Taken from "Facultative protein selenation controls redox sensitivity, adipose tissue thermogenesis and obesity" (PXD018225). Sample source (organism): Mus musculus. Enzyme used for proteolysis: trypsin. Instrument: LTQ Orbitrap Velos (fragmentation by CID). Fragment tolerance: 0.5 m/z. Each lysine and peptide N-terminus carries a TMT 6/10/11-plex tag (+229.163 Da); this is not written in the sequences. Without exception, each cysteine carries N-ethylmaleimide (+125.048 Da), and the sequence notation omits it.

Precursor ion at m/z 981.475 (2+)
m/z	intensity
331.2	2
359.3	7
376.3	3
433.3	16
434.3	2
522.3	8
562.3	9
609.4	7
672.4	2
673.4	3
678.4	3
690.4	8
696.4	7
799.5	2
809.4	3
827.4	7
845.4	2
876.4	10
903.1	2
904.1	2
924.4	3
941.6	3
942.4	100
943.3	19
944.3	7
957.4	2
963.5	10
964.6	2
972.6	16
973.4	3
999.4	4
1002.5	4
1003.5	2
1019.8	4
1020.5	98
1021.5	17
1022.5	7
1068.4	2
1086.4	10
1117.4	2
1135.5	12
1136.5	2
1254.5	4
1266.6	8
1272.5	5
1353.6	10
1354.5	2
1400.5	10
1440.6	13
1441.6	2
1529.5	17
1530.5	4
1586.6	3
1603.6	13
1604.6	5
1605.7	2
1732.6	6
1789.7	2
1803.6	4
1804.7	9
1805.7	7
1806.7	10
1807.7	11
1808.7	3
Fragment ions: 376.3 is y1; 433.3 is y2; 562.3 is y3; 690.4 is y4; 876.4 is y5; 963.5 is y6; 1020.5 is y7; 1135.5 is y8; 1266.6 is y9; 1353.6 is y10; 1440.6 is y11; 1603.6 is y12; 522.3 is b2; 609.4 is b3; 696.4 is b4; 827.4 is b5; 942.4 is b6; 999.4 is b7; 1086.4 is b8; 1272.5 is b9; 1400.5 is b10; 1529.5 is b11; 1586.6 is b12; 672.4 is y4-H2O; 673.4 is y4-NH3; 1002.5 is y7-H2O; 1117.4 is y8-H2O; 678.4 is b4-H2O; 809.4 is b5-H2O; 924.4 is b6-H2O; 1068.4 is b8-H2O; 1254.5 is b9-H2O; 331.2 is a1; 799.5 is a5; 972.6 is precursor-H2O^2; 434.3 is y2 isotope; 943.3 is b6 isotope; 964.6 is y6 isotope; 1021.5 is y7 isotope; 1136.5 is y8 isotope; 1354.5 is y10 isotope; 1441.6 is y11 isotope; 1530.5 is b11 isotope; 1604.6 is y12 isotope
Suggested sequence: EYSSMDGSWQEGK
Confidence in the match: secure, 99%
Formula: C79[13C]8H130N18[15N]2O29S
Intensity explained: 84%
Backbone bonds with an ion: 12 of 12
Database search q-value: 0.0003
Measured neutral mass: 1960.935 Da
Stretches of unproven order: none